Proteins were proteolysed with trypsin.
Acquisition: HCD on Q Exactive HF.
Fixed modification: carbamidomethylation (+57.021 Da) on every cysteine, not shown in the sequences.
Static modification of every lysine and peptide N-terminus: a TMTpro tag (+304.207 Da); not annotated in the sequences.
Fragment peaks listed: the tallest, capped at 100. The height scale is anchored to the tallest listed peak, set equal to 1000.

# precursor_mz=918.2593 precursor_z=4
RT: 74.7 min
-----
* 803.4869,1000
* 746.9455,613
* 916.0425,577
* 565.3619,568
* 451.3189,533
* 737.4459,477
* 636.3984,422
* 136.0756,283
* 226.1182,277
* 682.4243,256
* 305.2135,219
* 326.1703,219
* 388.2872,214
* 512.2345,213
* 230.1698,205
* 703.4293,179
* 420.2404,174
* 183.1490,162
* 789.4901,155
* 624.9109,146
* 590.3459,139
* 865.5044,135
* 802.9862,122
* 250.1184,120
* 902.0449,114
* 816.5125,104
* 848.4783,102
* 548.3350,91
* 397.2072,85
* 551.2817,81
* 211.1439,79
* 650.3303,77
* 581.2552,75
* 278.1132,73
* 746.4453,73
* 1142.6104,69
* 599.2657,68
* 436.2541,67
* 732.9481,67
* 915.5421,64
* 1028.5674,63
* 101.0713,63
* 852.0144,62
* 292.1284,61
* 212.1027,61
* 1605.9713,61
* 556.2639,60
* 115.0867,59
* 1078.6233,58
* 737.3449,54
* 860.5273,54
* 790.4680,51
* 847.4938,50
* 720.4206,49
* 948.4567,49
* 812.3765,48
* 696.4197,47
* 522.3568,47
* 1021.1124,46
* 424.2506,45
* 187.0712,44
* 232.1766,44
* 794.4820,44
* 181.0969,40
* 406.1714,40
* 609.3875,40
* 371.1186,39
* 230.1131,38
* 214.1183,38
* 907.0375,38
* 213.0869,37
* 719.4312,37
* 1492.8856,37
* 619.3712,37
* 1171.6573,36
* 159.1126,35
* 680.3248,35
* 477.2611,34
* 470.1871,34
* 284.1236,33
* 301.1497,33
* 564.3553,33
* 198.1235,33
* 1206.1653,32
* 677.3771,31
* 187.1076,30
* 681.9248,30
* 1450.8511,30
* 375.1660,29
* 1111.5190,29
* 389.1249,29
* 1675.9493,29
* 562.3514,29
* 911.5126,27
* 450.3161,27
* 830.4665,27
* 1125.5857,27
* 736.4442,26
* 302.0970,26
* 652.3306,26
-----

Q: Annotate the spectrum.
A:
y1 451.3189
y2 565.3619
y3 636.3984
y4 737.4459
y5 865.5044
y6 1028.5674
y7 1142.6104
b1 420.2404
b2 477.2611
b3 590.3459
b4 703.4293
b5 816.5125
b6^2 624.9109
b7^2 682.4243
b8 1492.8856
b8^2 746.9455
b9 1605.9713
b9^2 803.4869
b10^2 852.0144
b11^2 916.0425
b13^2 1021.1124
b14^2 1078.6233
b16^2 1171.6573
y2-17 548.3350
y3-17 619.3712
y4-18 719.4312
y4-17 720.4206
y5-18 847.4938
y5-17 848.4783
y5-18^2 424.2506
y7-17 1125.5857
b9-18^2 794.4820
b11-18^2 907.0375
b17-18^2 1206.1653
a3 562.3514
int(SV-28) 159.1126
int(LP-28) 183.1490
int(DA) 187.0712
int(SV) 187.1076
int(PQ-28) 198.1235
int(LP) 211.1439
int(QT-18) 212.1027
int(VN) 214.1183
int(PQ) 226.1182
int(QT) 230.1131
int(NY-28) 250.1184
int(NY) 278.1132
int(YQ) 292.1284
int(SVN) 301.1497
int(DAD) 302.0970
int(PID) 326.1703
int(PIDA) 397.2072
int(NYQ) 406.1714
int(LPQP) 436.2541
int(PIDAD) 512.2345
int(PQPID) 551.2817
int(PIDADS) 599.2657
int(KDE) 677.3771
imm(Q) 101.0713
imm(Y) 136.0756
tag ion 305.2135

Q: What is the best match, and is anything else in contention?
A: DGLLIKDELPQPIDADSVNYQTANK
Confidence: high
Alternative assignments: none in contention